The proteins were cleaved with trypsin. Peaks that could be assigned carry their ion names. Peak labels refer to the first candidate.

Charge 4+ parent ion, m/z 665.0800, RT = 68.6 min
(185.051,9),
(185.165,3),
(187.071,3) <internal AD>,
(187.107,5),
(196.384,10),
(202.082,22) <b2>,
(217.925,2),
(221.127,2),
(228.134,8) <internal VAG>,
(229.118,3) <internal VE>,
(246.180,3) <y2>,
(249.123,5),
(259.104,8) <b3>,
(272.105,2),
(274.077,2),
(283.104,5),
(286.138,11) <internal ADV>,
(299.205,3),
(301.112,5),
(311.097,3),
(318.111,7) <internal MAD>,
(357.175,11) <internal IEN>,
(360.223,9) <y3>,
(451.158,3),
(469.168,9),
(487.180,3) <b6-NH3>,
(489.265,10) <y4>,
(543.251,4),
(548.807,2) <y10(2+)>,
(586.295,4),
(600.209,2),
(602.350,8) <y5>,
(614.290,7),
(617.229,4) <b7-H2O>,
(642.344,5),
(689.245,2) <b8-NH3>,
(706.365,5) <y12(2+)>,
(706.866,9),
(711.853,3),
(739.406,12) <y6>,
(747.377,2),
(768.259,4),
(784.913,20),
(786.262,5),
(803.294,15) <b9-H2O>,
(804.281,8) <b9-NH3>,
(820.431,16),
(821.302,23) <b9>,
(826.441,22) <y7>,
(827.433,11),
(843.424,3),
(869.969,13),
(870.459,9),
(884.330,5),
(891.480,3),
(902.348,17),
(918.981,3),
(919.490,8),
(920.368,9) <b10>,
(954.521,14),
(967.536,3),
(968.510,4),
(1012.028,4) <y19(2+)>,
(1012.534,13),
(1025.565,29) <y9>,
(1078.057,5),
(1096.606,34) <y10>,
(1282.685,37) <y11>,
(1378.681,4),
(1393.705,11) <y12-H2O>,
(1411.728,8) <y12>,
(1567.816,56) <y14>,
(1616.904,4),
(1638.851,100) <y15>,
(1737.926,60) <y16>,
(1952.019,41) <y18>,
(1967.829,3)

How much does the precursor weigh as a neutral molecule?
2656.291 Da [(m/z − 1.00728) × 4].

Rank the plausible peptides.
SNGSGTMADVVAGVEWAAKSHIENVK
Probability correct: 0.99
Could also be: -

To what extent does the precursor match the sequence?
The m/z calculates to 665.0802, so the error is -0.2 ppm.

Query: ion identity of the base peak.
The ion at m/z 1638.851 is y15, corresponding to the last 15 residues (AGVEWAAKSHIENVK), charge 1+.

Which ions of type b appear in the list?
b2, b3, b9 and b10.